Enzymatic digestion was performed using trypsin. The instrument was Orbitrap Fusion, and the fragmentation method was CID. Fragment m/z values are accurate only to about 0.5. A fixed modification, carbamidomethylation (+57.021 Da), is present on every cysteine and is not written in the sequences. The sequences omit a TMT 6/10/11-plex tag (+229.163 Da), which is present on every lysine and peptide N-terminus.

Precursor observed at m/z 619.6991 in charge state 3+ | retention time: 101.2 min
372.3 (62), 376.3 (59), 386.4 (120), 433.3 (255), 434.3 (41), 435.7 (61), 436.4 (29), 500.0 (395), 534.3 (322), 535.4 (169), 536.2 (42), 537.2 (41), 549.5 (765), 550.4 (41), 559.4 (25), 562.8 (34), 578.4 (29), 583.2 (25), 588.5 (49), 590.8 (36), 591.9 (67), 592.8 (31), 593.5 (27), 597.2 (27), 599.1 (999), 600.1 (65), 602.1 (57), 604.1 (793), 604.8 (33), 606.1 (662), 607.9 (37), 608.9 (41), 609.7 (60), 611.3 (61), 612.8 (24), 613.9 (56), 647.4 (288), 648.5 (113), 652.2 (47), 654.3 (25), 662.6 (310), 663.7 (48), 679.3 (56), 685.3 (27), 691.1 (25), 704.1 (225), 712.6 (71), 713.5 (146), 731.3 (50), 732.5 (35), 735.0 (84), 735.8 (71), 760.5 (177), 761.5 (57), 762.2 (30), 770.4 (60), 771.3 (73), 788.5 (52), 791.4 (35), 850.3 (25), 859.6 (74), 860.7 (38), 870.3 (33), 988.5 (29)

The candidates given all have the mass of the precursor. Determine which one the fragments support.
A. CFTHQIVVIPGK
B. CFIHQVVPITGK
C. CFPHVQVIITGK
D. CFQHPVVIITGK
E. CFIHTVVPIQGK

Answer: C
Per candidate, the matched b and y ions number 5 for A, 11 for B, 17 for C, 13 for D and 12 for E.

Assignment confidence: confident, 99%
Interpreted peaks:
* 376.3 = y1
* 386.4 = b4++
* 433.3 = y2
* 434.3 = y2 M+1
* 500.0 = b6++
* 534.3 = y3
* 549.5 = b7++
* 606.1 = b8++
* 647.4 = y4
* 648.5 = y4 M+1
* 662.6 = b9++
* 704.1 = b10-H2O++
* 760.5 = y5
* 761.5 = y5 M+1
* 771.3 = b4
* 859.6 = y6
* 860.7 = y6 M+1
* 870.3 = b5